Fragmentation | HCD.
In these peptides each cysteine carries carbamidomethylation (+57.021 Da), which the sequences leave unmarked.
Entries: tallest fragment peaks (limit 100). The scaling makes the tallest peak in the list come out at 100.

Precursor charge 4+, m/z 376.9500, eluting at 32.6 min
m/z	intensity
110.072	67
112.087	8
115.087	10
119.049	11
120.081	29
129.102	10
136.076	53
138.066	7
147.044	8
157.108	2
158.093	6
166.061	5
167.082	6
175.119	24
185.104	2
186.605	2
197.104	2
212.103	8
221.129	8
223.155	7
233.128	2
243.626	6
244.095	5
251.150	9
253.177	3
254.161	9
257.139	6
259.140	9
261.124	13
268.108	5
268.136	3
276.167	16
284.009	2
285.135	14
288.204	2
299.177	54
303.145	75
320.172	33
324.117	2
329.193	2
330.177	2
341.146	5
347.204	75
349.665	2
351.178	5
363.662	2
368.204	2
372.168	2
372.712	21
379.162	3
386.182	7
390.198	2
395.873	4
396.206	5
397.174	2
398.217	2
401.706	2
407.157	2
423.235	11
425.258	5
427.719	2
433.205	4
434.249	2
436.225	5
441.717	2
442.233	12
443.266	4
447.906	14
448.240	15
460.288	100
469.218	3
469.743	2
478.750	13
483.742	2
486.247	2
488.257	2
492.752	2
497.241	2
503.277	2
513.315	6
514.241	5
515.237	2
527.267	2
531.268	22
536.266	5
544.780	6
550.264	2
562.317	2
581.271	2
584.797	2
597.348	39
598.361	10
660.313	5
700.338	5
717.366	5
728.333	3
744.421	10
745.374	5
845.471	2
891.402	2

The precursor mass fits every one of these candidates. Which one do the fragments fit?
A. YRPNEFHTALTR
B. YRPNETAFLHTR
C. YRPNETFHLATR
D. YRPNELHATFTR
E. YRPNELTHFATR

C - YRPNETFHLATR.

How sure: 90%
Interpreted peaks: y1 (175.119), y2 (276.167), y3 (347.204), y4 (460.288), y5 (597.348), y5^2 (299.177), y6 (744.421), y6^2 (372.712), y7 (845.471), y7^2 (423.235), y9^2 (544.780), y10^3 (395.873), y11^3 (447.906), b2 (320.172), b4 (531.268), b5 (660.313), y1-H2O (157.108), y1-NH3 (158.093), y2-NH3 (259.140), y3-H2O (329.193), y3-NH3 (330.177), y4-NH3 (443.266), y8-H2O^2 (478.750), y9-NH3^2 (536.266), y10-NH3^2 (584.797), b2-NH3 (303.145), b4-NH3 (514.241), b7-NH3 (891.402), a4 (503.277), int(PN) (212.103), int(HL-CO) (223.155), int(NE) (244.095), int(HL) (251.150), int(RP) (254.161), int(FH-CO) (257.139), int(FH) (285.135), int(PNE) (341.146), int(RPN) (368.204), int(TFH) (386.182), int(FHL) (398.217), immonium H (110.072), immonium R-NH3 (112.087), immonium F (120.081), immonium Y (136.076), y10^3 isotope (396.206), y11^3 isotope (448.240)